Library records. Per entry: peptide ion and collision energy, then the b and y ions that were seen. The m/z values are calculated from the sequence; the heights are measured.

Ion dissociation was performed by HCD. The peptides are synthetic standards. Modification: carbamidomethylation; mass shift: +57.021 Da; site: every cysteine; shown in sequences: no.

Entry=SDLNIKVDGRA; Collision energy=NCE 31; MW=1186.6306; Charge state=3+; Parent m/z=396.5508
Mass, I, Annotation
203.066, 360, b2
246.156, 20, y2
303.178, 629, y3
316.150, 50, b3
323.188, 290, y6++
379.730, 190, y7++
418.204, 490, y4
430.193, 40, b4
436.751, 549, y8++
493.293, 599, y9++
517.273, 999, y5
543.277, 20, b5
550.807, 380, y10++
645.368, 849, y6
758.452, 230, y7
872.495, 100, y8
END

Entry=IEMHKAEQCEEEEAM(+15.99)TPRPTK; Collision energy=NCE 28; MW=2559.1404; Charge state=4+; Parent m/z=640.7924
Mass, I, Annotation
147.113, 87, y1
243.134, 652, b2
299.687, 87, y5++
345.213, 87, y3
459.247, 217, y8++
484.237, 87, b8++
523.769, 130, y9++
564.252, 43, b9++
588.290, 217, y10++
598.367, 565, y5
628.774, 130, b10++
652.811, 304, y11++
683.979, 174, y17+++
693.295, 174, b11++
699.415, 304, y6
717.332, 261, y12++
729.665, 608, y18+++
757.816, 217, b12++
773.345, 999, y19+++
797.348, 217, y13++
805.352, 87, b20+++
816.359, 391, y20+++
822.337, 217, b13++
839.408, 87, b7
857.856, 261, b14++
861.377, 43, y14++
917.487, 130, y8
961.417, 174, y16++
967.467, 87, b8
1025.464, 217, y17++
END

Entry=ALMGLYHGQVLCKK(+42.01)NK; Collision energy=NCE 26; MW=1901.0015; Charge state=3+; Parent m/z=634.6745
Mass, I, Annotation
185.128, 160, b2
373.190, 20, b4
558.813, 30, y9++
627.343, 90, y10++
708.874, 210, y11++
719.387, 40, y5
765.417, 80, y12++
786.397, 20, b7
793.927, 589, y13++
832.471, 30, y6
859.447, 999, y14++
915.990, 30, y15++
931.539, 20, y7
1070.545, 10, b10
1116.619, 30, y9
END

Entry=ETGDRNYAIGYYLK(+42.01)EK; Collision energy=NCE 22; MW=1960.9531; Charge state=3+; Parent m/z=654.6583
Mass, I, Annotation
147.113, 20, y1
231.098, 30, b2
276.155, 40, y2
361.708, 70, y5++
418.680, 70, b7++
443.239, 90, y6++
446.261, 160, y3
454.199, 280, b8++
471.750, 140, y7++
510.741, 150, b9++
528.292, 220, y8++
539.252, 100, b10++
559.345, 240, y4
563.811, 20, y9++
620.783, 50, b11++
702.315, 30, b12++
722.408, 430, y5
836.353, 50, b7
866.439, 140, y14++
885.472, 290, y6
907.390, 430, b8
916.963, 10, y15++
942.493, 999, y7
1020.474, 120, b9
1055.577, 270, y8
1077.496, 90, b10
1126.614, 40, y9
1240.559, 20, b11
END

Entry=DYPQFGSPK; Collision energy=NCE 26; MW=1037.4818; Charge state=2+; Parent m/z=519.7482
Mass, I, Annotation
147.113, 20, y1
244.166, 30, y2
279.098, 80, b2
331.198, 10, y3
380.703, 999, y7++
388.219, 20, y4
462.235, 10, y8++
535.287, 80, y5
663.346, 50, y6
760.399, 460, y7
END

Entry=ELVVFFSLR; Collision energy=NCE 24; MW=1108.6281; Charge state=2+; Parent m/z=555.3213
Mass, I, Annotation
175.119, 40, y1
243.134, 290, b2
342.202, 310, b3
375.235, 130, y3
384.724, 50, y6++
434.258, 40, y7++
441.271, 60, b4
522.303, 420, y4
669.372, 999, y5
768.440, 579, y6
867.509, 370, y7
END